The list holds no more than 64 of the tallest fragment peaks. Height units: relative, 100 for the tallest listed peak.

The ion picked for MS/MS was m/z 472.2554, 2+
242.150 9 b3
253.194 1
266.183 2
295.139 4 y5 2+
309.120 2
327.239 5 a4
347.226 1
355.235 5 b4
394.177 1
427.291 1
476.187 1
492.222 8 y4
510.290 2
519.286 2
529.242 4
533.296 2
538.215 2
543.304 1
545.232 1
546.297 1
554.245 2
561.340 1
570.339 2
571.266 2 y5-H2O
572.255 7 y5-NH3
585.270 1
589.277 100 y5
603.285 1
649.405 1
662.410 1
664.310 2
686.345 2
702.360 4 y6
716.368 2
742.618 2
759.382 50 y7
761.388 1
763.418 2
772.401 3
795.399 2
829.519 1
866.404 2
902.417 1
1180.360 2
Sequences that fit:
  ALGIPMADR (high)
Modifications: none
Elemental formula: C40H70N12O12S
Precursor mass error: +0.6 ppm
Measured neutral mass: 942.496 Da
Order taken from the database: A1-L2, M6-R9

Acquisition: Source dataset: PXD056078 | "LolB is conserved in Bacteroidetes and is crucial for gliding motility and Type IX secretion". Sample from Flavobacterium johnsoniae. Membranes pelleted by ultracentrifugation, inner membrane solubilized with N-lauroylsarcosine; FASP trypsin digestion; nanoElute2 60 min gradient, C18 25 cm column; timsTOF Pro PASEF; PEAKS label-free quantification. The peptides result from digestion with trypsin. The instrument used was timsTOF Pro.